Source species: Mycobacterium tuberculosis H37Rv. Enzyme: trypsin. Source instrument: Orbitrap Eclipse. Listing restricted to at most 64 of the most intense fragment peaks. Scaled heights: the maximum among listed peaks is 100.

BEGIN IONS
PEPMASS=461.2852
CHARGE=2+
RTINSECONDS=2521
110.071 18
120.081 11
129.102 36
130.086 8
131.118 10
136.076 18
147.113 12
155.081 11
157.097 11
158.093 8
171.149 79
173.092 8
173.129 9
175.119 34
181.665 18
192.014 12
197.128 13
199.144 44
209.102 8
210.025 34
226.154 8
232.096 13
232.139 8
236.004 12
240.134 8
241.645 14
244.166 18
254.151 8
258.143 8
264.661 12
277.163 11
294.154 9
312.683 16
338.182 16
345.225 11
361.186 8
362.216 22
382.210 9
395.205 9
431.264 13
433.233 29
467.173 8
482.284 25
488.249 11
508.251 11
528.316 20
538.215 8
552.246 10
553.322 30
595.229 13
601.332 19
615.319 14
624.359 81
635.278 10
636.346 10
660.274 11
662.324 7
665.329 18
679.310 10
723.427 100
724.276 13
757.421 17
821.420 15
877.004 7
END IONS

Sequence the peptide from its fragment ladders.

The precursor at m/z 461.2852 with charge 2+ has a neutral mass of 920.556 Da.

Start at 19.018 (water plus a proton) and follow the y series from the C-terminus:
y1 175.119: +156.101 = R
y2 232.139: +57.020 = G
y3 345.225: +113.086 = L/I
y4 482.284: +137.059 = H
y5 553.322: +71.038 = A
y6 624.359: +71.037 = A
y7 723.427: +99.068 = V
How far from the last y ion to MH+? 198.14 = tentatively V + V

These steps get as far as [198.14 Da]VAAHLGR, leaving the gaps open. Read L as L or I.

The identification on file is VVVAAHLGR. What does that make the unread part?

198.14 Da is VV, whose residues add up to 198.137.
Calculated mass 920.556 Da; observed 920.556 Da.

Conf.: near certain
Fragment matches: imm. H = 110.07, y1-NH3 = 158.09, a2 = 171.15, y1 = 175.12, b2 = 199.14, internal-AH = 209.10, y2 = 232.14, y4++ = 241.65, y5++ = 277.16, y6++ = 312.68, y3 = 345.23, y7++ = 362.22, y4 = 482.28, y5 = 553.32, y6 = 624.36, y7 = 723.43